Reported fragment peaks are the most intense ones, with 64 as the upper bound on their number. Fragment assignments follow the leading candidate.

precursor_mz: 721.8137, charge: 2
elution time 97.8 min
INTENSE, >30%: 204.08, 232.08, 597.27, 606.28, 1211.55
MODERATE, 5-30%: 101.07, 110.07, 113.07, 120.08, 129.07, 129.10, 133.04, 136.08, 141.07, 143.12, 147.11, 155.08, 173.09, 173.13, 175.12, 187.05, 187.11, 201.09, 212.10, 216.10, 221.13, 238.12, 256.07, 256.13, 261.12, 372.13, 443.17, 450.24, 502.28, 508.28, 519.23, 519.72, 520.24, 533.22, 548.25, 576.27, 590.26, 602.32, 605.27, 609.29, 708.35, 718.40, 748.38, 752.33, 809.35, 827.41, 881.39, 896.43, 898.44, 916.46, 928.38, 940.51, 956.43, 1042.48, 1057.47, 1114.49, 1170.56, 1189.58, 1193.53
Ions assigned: [(120.08, "F immonium"), (129.10, "y1-H2O"), (133.04, "a1"), (147.11, "y1"), (155.08, "internal-PG"), (204.08, "a2"), (232.08, "b2"), (238.12, "internal-PGT-H2O"), (256.13, "internal-PGT"), (520.24, "y10-H2O++"), (548.25, "y5"), (597.27, "y12-H2O++"), (605.27, "y6"), (606.28, "y12++"), (752.33, "y7"), (809.35, "y8"), (956.43, "y9"), (1057.47, "y10"), (1114.49, "y11"), (1193.53, "y12-H2O"), (1211.55, "y12")]
Match: C(cam)APGTFGFGPSGC(cam)K (confidence 0.99)
Monoisotopic mass: 1441.6119 Da; Precursor mass error: +0.7 ppm; Matched intensity: 56%; Protein's organism: Homo sapiens; Measured neutral mass: 1441.613 Da

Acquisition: The biological material was derived from Homo sapiens. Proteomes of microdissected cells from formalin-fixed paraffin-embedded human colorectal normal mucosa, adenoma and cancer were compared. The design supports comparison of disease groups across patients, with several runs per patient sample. Experimental condition: material: colorectal tissue, microdissected cells (FFPE); clinical group: normal mucosa. Digestion of the proteins employed trypsin. MS2 fragmentation method: HCD.